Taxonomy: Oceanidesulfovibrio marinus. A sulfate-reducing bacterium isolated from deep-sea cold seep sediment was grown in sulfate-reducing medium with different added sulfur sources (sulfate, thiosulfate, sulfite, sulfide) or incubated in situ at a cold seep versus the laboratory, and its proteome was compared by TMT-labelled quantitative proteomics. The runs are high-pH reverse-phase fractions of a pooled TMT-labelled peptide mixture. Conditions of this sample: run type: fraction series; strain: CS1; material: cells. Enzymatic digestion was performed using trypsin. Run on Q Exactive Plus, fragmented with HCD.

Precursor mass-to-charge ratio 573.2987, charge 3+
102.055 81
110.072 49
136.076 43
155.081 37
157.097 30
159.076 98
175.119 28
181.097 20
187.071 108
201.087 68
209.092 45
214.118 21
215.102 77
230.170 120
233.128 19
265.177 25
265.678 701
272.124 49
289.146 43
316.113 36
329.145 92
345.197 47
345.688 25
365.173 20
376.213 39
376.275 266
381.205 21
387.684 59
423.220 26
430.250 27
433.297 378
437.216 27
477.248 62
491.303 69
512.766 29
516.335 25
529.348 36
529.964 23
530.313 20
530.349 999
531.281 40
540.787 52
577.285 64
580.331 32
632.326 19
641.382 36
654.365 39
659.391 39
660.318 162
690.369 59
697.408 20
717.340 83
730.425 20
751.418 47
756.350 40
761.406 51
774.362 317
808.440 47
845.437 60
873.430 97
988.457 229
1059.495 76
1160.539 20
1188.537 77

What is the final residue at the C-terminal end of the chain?
Lysine (K)

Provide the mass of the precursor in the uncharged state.
1716.874 Da, which is the difference m/z − 1.00728 multiplied by 3.

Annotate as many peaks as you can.
376.275 [y1]; 433.297 [y2]; 530.349 [y3]; 265.678 [y3(2+)]; 659.391 [y4]; 730.425 [y5]; 345.197 [b1]; 531.281 [b2]; 660.318 [b3]; 717.340 [b4]; 774.362 [b5]; 873.430 [b6]; 988.457 [b7]; 1059.495 [b8]; 1188.537 [b9]; 641.382 [y4-H2O]; 756.350 [b5-H2O]; 632.326 [a3]; 845.437 [a6]; 1160.539 [a9]; 155.081 [internal PG]; 157.097 [internal GV]; 159.076 [internal EG-CO]; 187.071 [internal EG]; 201.087 [internal AE]; 214.118 [internal GGV]; 215.102 [internal VD]; 272.124 [internal GVD]; 316.113 [internal DAE]; 329.145 [internal GGVD]; 102.055 [imm(E)]; 230.170 [tag ion]

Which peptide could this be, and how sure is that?
[+229.1629]-DWEGGVDAEPGK[+229.1629], 99%